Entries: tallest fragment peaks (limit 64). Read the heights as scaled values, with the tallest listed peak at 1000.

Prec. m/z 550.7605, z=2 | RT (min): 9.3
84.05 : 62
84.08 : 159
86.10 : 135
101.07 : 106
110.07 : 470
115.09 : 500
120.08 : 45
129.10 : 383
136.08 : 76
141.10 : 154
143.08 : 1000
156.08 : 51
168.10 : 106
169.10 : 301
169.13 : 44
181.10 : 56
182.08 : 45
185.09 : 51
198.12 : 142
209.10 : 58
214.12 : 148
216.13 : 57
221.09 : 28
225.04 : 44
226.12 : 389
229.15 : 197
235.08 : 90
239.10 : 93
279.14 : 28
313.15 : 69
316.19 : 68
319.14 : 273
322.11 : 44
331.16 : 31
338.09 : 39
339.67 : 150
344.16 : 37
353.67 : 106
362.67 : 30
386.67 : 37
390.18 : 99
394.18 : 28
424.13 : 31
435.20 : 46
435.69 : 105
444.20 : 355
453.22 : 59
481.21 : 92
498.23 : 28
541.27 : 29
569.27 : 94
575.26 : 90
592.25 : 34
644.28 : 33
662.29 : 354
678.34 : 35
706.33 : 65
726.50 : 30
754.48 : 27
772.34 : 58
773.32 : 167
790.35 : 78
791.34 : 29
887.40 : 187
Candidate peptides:
  AAAPQSGQAHY 99%
Modifications: none
Calculated mass: 1099.5047 Da
Precursor error: +1.6 ppm
Source protein: Uncharacterized protein (NITMOv2_1456, A0A0K2GAA6)
Order not fixed by the main ion series: G7-Q8
Interpreted peaks:
143.08 → b2
115.09 → a2
110.07 → immonium H
226.12 → internal PQ
444.20 → y8++
662.29 → y6
169.10 → internal AP
319.14 → y2
887.40 → y8
773.32 → y7-NH3
141.10 → internal AP-CO
214.12 → b3
198.12 → internal PQ-CO
101.07 → immonium Q
435.69 → y8-NH3++
390.18 → y3
569.27 → internal PQSGQA
575.26 → y5
790.35 → y7
136.08 → immonium Y
313.15 → internal PQS
84.05 → immonium Q-NH3
209.10 → internal AH
772.34 → y7-H2O
435.20 → y8-H2O++
182.08 → y1
344.16 → internal SGQA
386.67 → y7-H2O++
644.28 → y6-H2O
394.18 → internal GQAH
498.23 → internal PQSGQ

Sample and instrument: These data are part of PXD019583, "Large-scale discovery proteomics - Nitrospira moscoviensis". Organism(s): Nitrospira moscoviensis. Conditions of this sample: strain: M-1; genome: NZ_CP011801.1; material: cells; medium: NOB mineral salts medium with nitrite; setting: membrane bioreactor, steady state; extract: membrane protein fraction (DDM solubilised). Proteins were subjected to digestion with chymotrypsin. The instrument in this experiment was Q Exactive.